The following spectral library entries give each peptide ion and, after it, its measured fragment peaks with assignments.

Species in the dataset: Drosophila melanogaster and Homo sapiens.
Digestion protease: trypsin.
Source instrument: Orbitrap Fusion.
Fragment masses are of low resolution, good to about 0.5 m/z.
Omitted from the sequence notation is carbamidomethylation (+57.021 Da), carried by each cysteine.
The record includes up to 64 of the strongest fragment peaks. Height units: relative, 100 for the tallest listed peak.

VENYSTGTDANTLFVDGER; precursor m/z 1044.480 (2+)
BEGIN PEAKS
• 128.97 / 20
• 135.98 / 17 "Y immonium"
• 175.05 / 23 "y1"
• 201.06 / 30 "a2"
• 226.01 / 17
• 228.30 / 12
• 228.98 / 38 "b2"
• 244.03 / 28
• 250.03 / 35
• 278.02 / 27
• 287.09 / 15
• 341.15 / 45
• 343.07 / 100 "b3"
• 344.01 / 24
• 357.00 / 17
• 361.12 / 79 "y3"
• 362.17 / 17 "y3 isotope"
• 364.94 / 13
• 385.02 / 14
• 434.97 / 12
• 436.19 / 11
• 441.01 / 11
• 454.18 / 21
• 458.08 / 12 "y4-H2O"
• 476.09 / 76 "y4"
• 477.04 / 17 "y4 isotope"
• 478.09 / 52 "a4"
• 479.09 / 16
• 483.88 / 11
• 506.11 / 25 "b4"
• 548.13 / 17
• 560.04 / 17
• 575.16 / 57 "y5"
• 576.11 / 13
• 585.17 / 11
• 596.20 / 26
• 597.12 / 13
• 647.39 / 14
• 676.21 / 15 "b6-H2O"
• 678.38 / 14
• 697.53 / 11
• 717.61 / 13
• 722.16 / 81 "y6"
• 723.16 / 24 "y6 isotope"
• 756.23 / 17
• 790.90 / 15
• 792.32 / 12
• 806.37 / 12
• 810.29 / 13
• 816.53 / 30
• 835.26 / 13 "b8-NH3 or y7"
• 836.34 / 29
• 936.29 / 25 "y8"
• 937.24 / 22
• 965.30 / 11
• 972.34 / 12
• 1005.37 / 13
• 1012.59 / 13
• 1035.66 / 16 "p-H2O(2+)"
• 1050.54 / 23 "y9"
• 1051.47 / 22
• 1121.35 / 25 "y10"
• 1122.29 / 19 "y10 isotope"
• 1236.26 / 15
END PEAKS
Reliability: 0.99